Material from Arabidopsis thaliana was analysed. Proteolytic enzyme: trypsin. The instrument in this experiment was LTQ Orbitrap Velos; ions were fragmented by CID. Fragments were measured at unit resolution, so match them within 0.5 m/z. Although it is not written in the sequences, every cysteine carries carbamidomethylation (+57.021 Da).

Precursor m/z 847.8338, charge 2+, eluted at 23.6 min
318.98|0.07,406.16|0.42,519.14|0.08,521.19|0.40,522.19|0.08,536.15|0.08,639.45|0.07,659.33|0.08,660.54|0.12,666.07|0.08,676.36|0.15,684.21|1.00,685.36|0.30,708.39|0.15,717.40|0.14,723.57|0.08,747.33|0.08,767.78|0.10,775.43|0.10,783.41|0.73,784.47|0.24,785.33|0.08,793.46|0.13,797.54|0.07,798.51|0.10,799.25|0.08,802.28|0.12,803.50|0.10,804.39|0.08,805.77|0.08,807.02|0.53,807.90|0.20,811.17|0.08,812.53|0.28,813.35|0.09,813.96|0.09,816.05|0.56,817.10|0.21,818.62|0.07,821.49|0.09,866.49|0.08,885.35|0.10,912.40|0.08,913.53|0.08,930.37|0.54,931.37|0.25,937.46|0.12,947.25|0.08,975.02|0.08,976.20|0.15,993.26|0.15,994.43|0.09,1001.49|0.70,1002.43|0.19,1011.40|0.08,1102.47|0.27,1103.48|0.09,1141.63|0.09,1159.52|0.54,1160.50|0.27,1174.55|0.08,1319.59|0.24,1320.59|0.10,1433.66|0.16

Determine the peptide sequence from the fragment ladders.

Given a precursor m/z of 847.8338 and a charge of 2+, the neutral mass equals 1693.653 Da.

Beginning at water plus a proton (19.018), read the y ions from the C-terminus:
y 406.16: +387.14 = a stretch of undetermined residues
y 521.19: +115.03 = D
y 684.21: +163.02 = Y
y 783.41: +99.20 = V
y 930.37: +146.96 = possibly F, or M(+15.99)
y 1001.49: +71.12 = A
y 1102.47: +100.98 = T
y 1159.52: +57.05 = G
y 1319.59: +160.07 = C(+57.02)
y 1433.66: +114.07 = N
Subtract the last y ion from the whole peptide (MH+): 261.00 = a gap, perhaps C(+57.02) + T, or F + N, or M(+15.99) + N

b-ion series, N-terminus onward, starting at 1.007 (a proton):
b 536.15: +535.14 = a stretch of undetermined residues
b 1011.40: +475.25 = a stretch of undetermined residues
b 1174.55: +163.15 = Y

Partial sequence: <261.00>NCGTA<146.96>VYD<387.14>.

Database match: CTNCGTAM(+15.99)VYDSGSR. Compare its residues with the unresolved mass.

C(+57.02)T weighs 261.078, for the gap of 261.00.
M(+15.99) weighs 147.035, for the gap of 146.96.
SGSR weighs 387.187, for the gap of 387.14.
The whole peptide comes to 1693.649 Da, against 1693.653 measured.

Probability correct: 99%
Peak annotations: y4 406.16, y5 521.19, y6 684.21, y7 783.41, y8 930.37, y9 1001.49, y10 1102.47, y11 1159.52, y12 1319.59, y12^2 660.54, y13 1433.66, y13^2 717.40, y14^2 767.78, b4 536.15, b9 1011.40, b10 1174.55, b4-NH3 519.14, b6-H2O 676.36, b7-H2O 747.33, y5 M+1 522.19, y6 M+1 685.36, y7 M+1 784.47, y8 M+1 931.37, y9 M+1 1002.43, y10 M+1 1103.48, y11 M+1 1160.50, y12 M+1 1320.59